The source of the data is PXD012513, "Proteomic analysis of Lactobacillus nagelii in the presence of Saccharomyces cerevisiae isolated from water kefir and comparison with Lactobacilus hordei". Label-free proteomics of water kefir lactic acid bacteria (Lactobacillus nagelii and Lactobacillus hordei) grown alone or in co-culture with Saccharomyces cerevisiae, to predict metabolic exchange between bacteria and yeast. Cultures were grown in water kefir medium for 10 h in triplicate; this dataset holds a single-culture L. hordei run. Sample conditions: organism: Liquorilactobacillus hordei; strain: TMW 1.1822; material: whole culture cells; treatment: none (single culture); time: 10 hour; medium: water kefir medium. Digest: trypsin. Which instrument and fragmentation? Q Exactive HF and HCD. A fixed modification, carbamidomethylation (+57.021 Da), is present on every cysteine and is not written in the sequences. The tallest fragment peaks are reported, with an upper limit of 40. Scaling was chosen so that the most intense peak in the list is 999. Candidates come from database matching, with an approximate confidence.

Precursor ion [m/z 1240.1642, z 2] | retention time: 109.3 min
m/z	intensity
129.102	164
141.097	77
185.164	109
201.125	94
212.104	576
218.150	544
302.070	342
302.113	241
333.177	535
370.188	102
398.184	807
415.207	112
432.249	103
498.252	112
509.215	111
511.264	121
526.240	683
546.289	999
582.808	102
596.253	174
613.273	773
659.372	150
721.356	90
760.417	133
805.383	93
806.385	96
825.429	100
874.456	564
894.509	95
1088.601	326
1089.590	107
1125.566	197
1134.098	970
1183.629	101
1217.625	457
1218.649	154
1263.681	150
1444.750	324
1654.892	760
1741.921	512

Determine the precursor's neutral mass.
Mass (neutral) 2478.314 Da, computed as (m/z − 1.00728) × 2.

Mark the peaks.
129.102 is y1-H2O, 185.164 is a2, 201.125 is y2-NH3, 212.104 is PN internal, 218.150 is y2, 333.177 is y3, 398.184 is PNW internal, 432.249 is y4, 526.240 is PNWQ internal, 546.289 is y5, 613.273 is PNWQS internal, 659.372 is y6, 721.356 is b6-NH3, 760.417 is y7, 825.429 is b7, 874.456 is y8, 1088.601 is y10, 1125.566 is y20-NH3++, 1134.098 is y20++, 1183.629 is y21++, 1217.625 is y11, 1444.750 is y13, 1654.892 is y15, 1741.921 is y16

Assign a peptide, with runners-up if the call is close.
IVPNWQSPINIETLNTINVDAK, 0.99

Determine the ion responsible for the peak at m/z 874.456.
Peak at m/z 874.456, assigned y8: the last 8 residues (NTINVDAK), charge 1+.

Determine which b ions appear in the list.
b7.

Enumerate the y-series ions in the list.
y2, y3, y4, y5, y6, y7, y8, y10, y11, y13, y15, y16, y20 and y21.